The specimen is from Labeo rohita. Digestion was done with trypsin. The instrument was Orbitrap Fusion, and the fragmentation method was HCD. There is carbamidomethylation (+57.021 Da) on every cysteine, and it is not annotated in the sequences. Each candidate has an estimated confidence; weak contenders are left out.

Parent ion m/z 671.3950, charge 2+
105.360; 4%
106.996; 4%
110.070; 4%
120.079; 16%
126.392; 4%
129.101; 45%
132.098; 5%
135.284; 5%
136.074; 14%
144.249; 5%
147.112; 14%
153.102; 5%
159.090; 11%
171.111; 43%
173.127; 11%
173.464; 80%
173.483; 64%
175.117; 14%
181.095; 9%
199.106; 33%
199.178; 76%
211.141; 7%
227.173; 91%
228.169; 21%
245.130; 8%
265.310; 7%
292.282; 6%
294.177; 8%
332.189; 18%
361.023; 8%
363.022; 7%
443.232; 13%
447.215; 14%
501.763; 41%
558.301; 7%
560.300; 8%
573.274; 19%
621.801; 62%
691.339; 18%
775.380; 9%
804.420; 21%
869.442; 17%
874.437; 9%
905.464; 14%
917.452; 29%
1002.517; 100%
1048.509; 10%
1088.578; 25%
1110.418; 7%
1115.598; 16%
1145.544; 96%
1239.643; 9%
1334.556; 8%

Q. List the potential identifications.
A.
1. LIIPTIMIDGQK (prob. 99%)

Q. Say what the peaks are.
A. 129.101 [y1-H2O], 147.112 [y1], 199.178 [a2], 227.173 [b2], 332.189 [y3], 447.215 [y4], 501.763 [y9 2+], 558.301 [y10 2+], 560.300 [y5], 691.339 [y6], 804.420 [y7], 905.464 [y8], 1002.517 [y9], 1115.598 [y10]

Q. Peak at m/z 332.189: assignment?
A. The ion y3 accounts for m/z 332.189: the last 3 residues (GQK), charge 1+.